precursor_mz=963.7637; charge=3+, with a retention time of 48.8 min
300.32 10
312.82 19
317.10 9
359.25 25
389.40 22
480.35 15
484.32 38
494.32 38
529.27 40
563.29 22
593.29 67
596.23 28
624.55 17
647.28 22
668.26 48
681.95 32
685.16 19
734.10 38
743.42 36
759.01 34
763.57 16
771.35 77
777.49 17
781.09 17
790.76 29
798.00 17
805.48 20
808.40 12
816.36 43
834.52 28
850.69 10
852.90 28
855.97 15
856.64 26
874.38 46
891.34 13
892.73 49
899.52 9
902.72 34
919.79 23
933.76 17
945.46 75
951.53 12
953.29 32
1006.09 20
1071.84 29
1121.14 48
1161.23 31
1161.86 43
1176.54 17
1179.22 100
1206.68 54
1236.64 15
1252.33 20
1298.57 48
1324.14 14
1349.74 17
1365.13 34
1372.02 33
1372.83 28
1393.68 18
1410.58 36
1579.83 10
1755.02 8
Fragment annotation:
1410.58 → y12
855.97 → y15^2 +GEN
1071.84 → y19^2
529.27 → b5
1179.22 → b11
790.76 → b15^2
834.52 → b16^2 +S
1372.02 → b25^2
1206.68 → b22-18^2
1298.57 → b24-18^2
891.34 → y16^2 or b17^2
Peptide candidates:
- EAEAQAFTEMAGENTSLEDEFEALEK: fairly confident, 90%
Elemental formula: C122H185N29O50S | Calculated mass: 2888.2546 Da | Precursor error: +5.1 ppm | Explained intensity: 23% | Bonds covered: 7 of 25 | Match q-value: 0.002 | Source protein: Phage shock protein A (pspA_2, A0A1F2PGN6) | Species: Acetobacterium wieringae | Observed mass: 2888.269 Da

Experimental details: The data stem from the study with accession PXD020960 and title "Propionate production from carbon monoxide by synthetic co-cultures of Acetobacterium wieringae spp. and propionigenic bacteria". The study's record names Acetobacterium wieringae and Anaerotignum neopropionicum DSM 3847. The study asks how a synthetic co-culture of the carboxydotrophic acetogen Acetobacterium wieringae strain JM and the propionigenic Anaerotignum neopropionicum converts carbon monoxide into propionate. Co-cultures grown on CO with acetate were sampled for proteomics at the acetogenic phase (day 4) and at later propionigenic phases (days 11 and 15); gel lanes were cut into slices and measured separately. Sample conditions: strain: Acetobacterium wieringae strain JM + Anaerotignum neopropionicum DSM 3847; material: cell pellet; treatment: carbon monoxide with 20 mM acetate; medium: basal medium with 1 mM formate, 0.1 g/L yeast extract, 20 mM acetate, CO/N2/CO2 (50:30:20) headspace; time: day 15; extract: SDS lysate, in-gel trypsin digest; fraction: gel slice 3. Digest: trypsin. Spectra were acquired by CID fragmentation; the instrument was LTQ Orbitrap. The fragment scans are low resolution (about ±0.5 m/z).